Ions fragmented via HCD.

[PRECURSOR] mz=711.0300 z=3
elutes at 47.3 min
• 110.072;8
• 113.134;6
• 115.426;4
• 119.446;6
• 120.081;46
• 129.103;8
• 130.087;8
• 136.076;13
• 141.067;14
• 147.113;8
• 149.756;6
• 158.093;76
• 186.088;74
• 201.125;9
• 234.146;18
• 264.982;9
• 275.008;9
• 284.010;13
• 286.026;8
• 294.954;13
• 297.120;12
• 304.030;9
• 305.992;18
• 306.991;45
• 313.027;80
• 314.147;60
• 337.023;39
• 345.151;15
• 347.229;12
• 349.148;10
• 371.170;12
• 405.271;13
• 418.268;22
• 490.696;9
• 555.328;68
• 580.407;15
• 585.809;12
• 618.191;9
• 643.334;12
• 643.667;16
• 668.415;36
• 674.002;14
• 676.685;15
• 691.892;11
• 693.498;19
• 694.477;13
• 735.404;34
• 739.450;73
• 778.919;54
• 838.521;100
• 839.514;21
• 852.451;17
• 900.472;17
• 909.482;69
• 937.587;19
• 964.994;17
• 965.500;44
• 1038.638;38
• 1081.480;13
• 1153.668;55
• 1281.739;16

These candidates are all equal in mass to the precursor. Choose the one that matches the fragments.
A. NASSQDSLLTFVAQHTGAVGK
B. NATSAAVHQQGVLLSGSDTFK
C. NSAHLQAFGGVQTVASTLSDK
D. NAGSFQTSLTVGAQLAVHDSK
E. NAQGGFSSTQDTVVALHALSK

Option E. The b and y ion matches total 2 for A, 3 for B, 2 for C, 3 for D and 20 for E.

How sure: 0.99
Fragment ions: 110.072 -> immonium H | 120.081 -> immonium F | 129.103 -> y1-H2O | 130.087 -> y1-NH3 | 147.113 -> y1 | 158.093 -> a2 | 186.088 -> b2 | 201.125 -> y4-NH3^2+ | 234.146 -> y2 | 297.120 -> b3-NH3 | 314.147 -> b3 | 347.229 -> y3 | 371.170 -> b4 | 418.268 -> y4 | 555.328 -> y5 | 668.415 -> y6 | 691.892 -> y13^2+ | 735.404 -> y14^2+ | 739.450 -> y7 | 778.919 -> y15^2+ | 838.521 -> y8 | 852.451 -> y16^2+ | 900.472 -> y18-H2O^2+ | 909.482 -> y18^2+ | 937.587 -> y9 | 964.994 -> y19-NH3^2+ | 1038.638 -> y10 | 1153.668 -> y11 | 1281.739 -> y12